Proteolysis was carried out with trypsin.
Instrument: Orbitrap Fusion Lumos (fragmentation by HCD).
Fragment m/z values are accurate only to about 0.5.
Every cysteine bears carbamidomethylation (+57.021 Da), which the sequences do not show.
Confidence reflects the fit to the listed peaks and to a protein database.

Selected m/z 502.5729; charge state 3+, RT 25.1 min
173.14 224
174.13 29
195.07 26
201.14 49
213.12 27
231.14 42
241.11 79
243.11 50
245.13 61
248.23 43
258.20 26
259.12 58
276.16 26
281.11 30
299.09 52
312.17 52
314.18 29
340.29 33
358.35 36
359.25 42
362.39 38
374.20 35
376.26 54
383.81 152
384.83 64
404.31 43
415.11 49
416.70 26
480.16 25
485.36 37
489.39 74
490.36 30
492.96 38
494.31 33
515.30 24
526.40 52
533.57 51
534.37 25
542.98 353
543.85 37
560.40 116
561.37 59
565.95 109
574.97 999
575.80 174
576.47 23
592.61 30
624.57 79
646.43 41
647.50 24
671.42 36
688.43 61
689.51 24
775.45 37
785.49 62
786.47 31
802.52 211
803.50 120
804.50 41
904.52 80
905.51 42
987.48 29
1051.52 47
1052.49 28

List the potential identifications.
EEVPM[Oxidation]EEIEKEK
P(correct): 99%

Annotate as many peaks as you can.
* 231.14 = a2
* 241.11 = b2-H2O
* 276.16 = y2
* 358.35 = b3
* 383.81 = y9+++
* 404.31 = y3
* 515.30 = y4-H2O
* 526.40 = y8++
* 542.98 = b9-H2O++
* 565.95 = y9-H2O++
* 574.97 = y9++
* 624.57 = y10++
* 646.43 = y5
* 775.45 = y6
* 904.52 = y7
* 905.51 = y7 M+1
* 1051.52 = y8
* 1052.49 = y8 M+1